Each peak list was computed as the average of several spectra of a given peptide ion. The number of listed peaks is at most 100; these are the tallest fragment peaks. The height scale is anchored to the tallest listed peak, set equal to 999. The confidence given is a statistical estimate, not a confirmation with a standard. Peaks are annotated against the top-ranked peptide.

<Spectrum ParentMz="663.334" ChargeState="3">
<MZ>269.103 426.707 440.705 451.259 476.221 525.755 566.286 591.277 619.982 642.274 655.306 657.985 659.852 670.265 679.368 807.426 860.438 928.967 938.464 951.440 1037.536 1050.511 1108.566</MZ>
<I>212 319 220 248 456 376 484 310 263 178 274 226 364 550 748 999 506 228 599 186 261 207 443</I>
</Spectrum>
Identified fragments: 451.26 [y3], 566.29 [y4], 679.37 [y5], 807.43 [y6], 938.46 [y7], 1037.54 [y8], 1108.57 [y9], 659.85 [y11 2+], 860.44 [y14 2+], 928.97 [y15 2+], 269.10 [b2], 670.27 [b5], 440.71 [b7 2+], 951.44 [b8], 476.22 [b8 2+], 1050.51 [b9], 525.76 [b9 2+], 591.28 [b10 2+], 655.31 [b11 2+], 642.27 [a5]
ID: MHYTHPIAVMQLDYLR
Conf.: 99%
Calculated monoisotopic mass: 1986.9808 Da
Backbone bonds with an ion: 10 of 15
Stretches of unproven order: Y3-H5, P6-I7, Y14-R16

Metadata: The sample comes from Zea mays. Fragmentation method: CID.